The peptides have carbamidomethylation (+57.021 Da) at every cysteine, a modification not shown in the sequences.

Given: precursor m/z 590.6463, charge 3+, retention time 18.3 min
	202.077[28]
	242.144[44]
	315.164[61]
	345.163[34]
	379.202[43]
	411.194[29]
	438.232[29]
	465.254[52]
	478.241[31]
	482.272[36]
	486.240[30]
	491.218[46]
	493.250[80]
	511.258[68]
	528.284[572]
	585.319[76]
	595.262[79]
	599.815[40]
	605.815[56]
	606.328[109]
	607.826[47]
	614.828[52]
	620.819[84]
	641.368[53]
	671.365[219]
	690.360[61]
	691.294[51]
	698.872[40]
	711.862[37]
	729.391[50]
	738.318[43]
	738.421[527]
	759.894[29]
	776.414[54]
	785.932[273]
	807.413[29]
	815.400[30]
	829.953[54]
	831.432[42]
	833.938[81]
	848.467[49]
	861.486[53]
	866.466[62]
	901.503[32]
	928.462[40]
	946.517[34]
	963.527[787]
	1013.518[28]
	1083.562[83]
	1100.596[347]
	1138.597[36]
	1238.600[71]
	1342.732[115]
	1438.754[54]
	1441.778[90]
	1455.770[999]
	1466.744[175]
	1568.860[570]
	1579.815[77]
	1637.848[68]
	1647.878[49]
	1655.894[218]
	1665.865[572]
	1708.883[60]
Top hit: NSLNLQHPQPLPGQAR, 0.99
PTMs: none; Molecular formula: C76H124N26O23; Intensity explained: 65%; Bond coverage: 12 of 15; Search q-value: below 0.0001; Protein match: Uncharacterized protein (PDIGIT_LOCUS15512, A0A9W4XZE3); Neutral mass: 1768.917 Da; Order taken from the database: P12-G13, Q14-R16
Peak assignments: y13 at 1455.770 | y9 at 963.527 | y5 at 528.284 | y14 at 1568.860 | y7 at 738.421 | y10 at 1100.596 | y12(2+) at 671.365 | y15 at 1655.894 | y11-NH3(2+) at 606.328 | y10-NH3 at 1083.562 | internal-NLQH at 493.250 | y15-H2O at 1637.848 | y5-NH3 at 511.258 | y8 at 866.466 | b13-NH3(2+) at 690.360 | b3 at 315.164 | y14-NH3(2+) at 776.414 | y13-NH3 at 1438.754 | y6 at 641.368 | y11(2+) at 614.828 | b13(2+) at 698.872 | y9(2+) at 482.272 | y9-NH3 at 946.517 | b7 at 807.413 | b4-H2O at 411.194

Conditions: Sample species: Periconia digitata. Sample details: strain: Y3 (CNCM I-4278); material: mycelium. The proteins had been digested by trypsin. Instrument of acquisition: timsTOF Pro.